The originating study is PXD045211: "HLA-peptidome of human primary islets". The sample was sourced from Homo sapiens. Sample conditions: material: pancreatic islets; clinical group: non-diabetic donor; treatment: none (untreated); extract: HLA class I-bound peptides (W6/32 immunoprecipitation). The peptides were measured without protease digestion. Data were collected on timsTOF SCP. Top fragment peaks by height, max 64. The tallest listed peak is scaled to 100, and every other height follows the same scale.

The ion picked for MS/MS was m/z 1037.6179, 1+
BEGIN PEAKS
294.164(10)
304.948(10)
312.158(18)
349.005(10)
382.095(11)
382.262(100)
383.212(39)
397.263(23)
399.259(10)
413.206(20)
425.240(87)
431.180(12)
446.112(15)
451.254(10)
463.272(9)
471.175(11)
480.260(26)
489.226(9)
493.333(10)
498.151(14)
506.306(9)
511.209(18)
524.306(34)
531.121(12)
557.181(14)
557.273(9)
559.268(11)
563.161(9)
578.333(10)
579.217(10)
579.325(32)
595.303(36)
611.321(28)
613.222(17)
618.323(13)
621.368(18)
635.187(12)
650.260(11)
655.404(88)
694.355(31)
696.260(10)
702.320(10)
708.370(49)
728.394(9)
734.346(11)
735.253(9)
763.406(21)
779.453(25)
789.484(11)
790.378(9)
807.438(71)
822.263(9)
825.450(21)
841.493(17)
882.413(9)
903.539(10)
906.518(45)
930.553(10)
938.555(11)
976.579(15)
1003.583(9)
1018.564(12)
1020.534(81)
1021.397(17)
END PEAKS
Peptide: VPWPVDIVI [secure]
Modified residues: none
Elemental formula: C52H80N10O12
Share of listed intensity explained: 42%
Bonds covered: 8 of 8
Protein: Gamma-tubulin complex component 5 (TUBGCP5, Q96RT8)
Position in protein: 805-813
Species: Homo sapiens
Ion assignments: PVD internal (312.158) | b(3) (383.212) | PVDI internal (425.240) | b(4) (480.260) | PVDIV internal (524.306) | b(5) (579.325) | y(6) (655.404) | b(6) (694.355) | PWPVDI internal (708.370) | a(7) (779.453) | b(7) (807.438) | y(7) (841.493) | b(8) (906.518) | y(8) (938.555)